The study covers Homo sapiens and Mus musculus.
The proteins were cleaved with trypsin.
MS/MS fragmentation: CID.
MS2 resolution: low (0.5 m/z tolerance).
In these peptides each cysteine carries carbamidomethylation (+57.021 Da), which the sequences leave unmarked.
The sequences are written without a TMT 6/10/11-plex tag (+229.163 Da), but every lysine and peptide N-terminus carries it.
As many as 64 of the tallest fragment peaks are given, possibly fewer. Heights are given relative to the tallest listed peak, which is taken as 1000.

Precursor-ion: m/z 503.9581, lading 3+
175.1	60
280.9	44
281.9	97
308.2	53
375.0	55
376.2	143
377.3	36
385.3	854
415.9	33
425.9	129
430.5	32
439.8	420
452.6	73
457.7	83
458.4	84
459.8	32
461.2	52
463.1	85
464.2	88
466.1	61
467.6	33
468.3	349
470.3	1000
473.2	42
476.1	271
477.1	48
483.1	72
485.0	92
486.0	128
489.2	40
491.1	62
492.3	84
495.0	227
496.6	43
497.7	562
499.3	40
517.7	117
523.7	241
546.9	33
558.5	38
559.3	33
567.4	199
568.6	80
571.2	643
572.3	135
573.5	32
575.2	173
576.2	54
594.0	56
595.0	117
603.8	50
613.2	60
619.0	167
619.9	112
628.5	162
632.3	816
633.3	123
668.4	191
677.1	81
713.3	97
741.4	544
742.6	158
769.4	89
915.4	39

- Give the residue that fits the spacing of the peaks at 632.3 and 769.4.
  Observed difference: 137.1. Matching residue: histidine (H). Residue mass: 137.1.

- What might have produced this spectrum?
  LLDGIHGVTAER
Confidence in the match: 99%

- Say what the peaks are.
  y9 2+ (470.3); y7 2+ (385.3); y6 (632.3); b3 (571.2); p-H2O 3+ (497.7); b5 (741.4); b6 2+ (439.8); b7 2+ (468.3); y4 (476.1); b11 2+ (668.4); y5 (575.2); y7-H2O 2+ (376.2); b3 isotope (572.3); y6 isotope (633.3); b8 2+ (517.7); b10-H2O 2+ (595.0); y7 (769.4); y1 (175.1); y3 (375.0); y5 isotope (576.2); y9-H2O 2+ (461.2); b10 2+ (603.8); y4 isotope (477.1)